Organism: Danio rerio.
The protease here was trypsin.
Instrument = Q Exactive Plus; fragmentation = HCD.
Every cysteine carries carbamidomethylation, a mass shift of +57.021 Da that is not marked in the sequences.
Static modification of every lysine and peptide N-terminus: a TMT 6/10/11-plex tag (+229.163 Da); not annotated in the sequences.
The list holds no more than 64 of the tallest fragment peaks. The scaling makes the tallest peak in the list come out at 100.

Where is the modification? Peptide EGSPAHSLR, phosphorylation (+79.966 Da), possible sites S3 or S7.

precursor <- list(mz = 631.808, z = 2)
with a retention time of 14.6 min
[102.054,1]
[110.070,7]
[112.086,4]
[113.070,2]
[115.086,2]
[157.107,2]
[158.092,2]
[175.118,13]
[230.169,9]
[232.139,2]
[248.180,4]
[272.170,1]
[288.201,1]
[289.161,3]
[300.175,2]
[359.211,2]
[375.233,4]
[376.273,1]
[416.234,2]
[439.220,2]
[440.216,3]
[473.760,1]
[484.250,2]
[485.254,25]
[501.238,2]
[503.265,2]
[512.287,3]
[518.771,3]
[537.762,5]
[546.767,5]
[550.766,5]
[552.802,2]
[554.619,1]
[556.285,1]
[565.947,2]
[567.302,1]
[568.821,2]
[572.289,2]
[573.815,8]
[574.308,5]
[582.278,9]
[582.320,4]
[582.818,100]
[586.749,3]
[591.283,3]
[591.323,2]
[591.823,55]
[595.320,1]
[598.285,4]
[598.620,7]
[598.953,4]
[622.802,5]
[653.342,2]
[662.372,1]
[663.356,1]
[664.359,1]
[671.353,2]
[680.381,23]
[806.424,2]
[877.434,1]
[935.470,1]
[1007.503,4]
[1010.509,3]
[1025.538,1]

Looking at y3 at 375.233, y4 at 512.287 and y6 at 680.381, the match is with S3, not with S7. S3 is the site: EGS(ph)PAHSLR.

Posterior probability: 0.99
Ion assignments:
mz,ion
582.818,prec-H3PO4++
485.254,b3-H3PO4
680.381,y6
175.118,y1
230.169,whole tag
110.070,imm. H
622.802,prec-H2O++
112.086,imm. R-NH3
375.233,y3
512.287,y4
359.211,b1
806.424,y8-H3PO4
439.220,b7-H3PO4++
158.092,y1-NH3
416.234,b2
653.342,b5-H3PO4
157.107,y1-H2O
662.372,y6-H2O
877.434,b7-H3PO4
102.054,imm. E
288.201,y2
663.356,y6-NH3